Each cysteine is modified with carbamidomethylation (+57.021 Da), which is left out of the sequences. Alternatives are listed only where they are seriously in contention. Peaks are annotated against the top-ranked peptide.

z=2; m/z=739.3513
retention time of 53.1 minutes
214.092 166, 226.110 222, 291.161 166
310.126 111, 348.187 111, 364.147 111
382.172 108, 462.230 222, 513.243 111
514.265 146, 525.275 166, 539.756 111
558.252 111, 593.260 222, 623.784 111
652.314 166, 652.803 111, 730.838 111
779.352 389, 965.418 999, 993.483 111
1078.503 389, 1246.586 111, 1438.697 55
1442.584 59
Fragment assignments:
| m/z | ion |
|---|---|
| 291.16 | y3+ +SGK |
| 348.19 | y4+ +G |
| 462.23 | y5+ +N |
| 593.26 | y6+ +M |
| 779.35 | y7+ +W |
| 965.42 | y8+ +W |
| 1078.50 | y9+ +L |
| 539.76 | y9++ |
| 1246.59 | y11+ +PA |
| 652.31 | y12++ +G |
| 382.17 | b5-H2O+ |
| 730.84 | precursor-NH3++ |
Match: SSGPALWWMNGSGK
Certainty: 99%
Mods: none
Molecular formula: C66H96N18O19S
Error: +4.1 ppm
Intensity explained: 66%

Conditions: The peptides result from digestion with trypsin.